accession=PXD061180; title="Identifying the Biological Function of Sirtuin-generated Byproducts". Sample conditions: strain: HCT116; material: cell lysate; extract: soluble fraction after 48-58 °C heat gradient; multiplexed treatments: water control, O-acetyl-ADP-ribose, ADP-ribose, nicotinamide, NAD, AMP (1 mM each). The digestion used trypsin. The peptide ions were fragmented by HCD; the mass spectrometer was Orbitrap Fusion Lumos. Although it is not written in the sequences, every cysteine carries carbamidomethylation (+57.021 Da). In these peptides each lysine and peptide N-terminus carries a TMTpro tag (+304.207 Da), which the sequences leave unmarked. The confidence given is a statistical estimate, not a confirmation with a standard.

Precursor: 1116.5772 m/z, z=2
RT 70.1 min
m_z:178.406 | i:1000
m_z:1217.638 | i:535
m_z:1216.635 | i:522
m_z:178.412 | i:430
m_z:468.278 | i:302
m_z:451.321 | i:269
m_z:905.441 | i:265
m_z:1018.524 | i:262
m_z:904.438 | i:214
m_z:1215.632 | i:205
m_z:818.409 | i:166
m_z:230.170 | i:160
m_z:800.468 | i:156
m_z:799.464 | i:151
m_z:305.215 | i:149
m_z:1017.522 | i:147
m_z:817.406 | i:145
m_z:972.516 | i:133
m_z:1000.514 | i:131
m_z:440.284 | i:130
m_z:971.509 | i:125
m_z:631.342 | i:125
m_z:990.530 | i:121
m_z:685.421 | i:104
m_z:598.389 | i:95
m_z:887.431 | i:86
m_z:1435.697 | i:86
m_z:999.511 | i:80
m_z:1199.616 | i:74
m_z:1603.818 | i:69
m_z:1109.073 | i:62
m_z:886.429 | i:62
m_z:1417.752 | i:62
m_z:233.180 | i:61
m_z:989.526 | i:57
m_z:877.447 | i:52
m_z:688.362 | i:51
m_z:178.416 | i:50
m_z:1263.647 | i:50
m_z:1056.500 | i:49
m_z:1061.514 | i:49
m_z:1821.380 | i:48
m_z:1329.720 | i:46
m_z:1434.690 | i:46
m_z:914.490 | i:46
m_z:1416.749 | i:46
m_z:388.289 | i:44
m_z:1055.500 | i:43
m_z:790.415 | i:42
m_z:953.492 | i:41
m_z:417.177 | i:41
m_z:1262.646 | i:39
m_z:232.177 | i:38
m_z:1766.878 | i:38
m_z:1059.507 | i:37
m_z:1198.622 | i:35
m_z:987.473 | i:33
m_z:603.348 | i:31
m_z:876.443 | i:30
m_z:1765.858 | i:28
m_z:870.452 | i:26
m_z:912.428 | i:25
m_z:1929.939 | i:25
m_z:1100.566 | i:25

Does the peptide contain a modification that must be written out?
None to report.

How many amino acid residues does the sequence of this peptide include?
The peptide is 14 residues long.

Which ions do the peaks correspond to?
451.321: y1; 598.389: y2; 685.421: y3; 799.464: y4; 914.490: y5; 971.509: y6; 1215.632: y8; 468.278: b1; 631.342: b2; 688.362: b3; 817.406: b4; 904.438: b5; 1017.522: b6; 1100.566: y7-H2O; 886.429: b5-H2O; 999.511: b6-H2O; 440.284: a1; 603.348: a2; 876.443: a5; 989.526: a6; 417.177: int. PFGD; 305.215: intact tag; 800.468: y4 iso1; 972.516: y6 iso1

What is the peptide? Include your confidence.
1) YYGESLPFGDNSFK (confident, 99%)

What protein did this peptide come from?
Lysosomal Pro-X carboxypeptidase (PRCP, P42785), residues 124 to 137.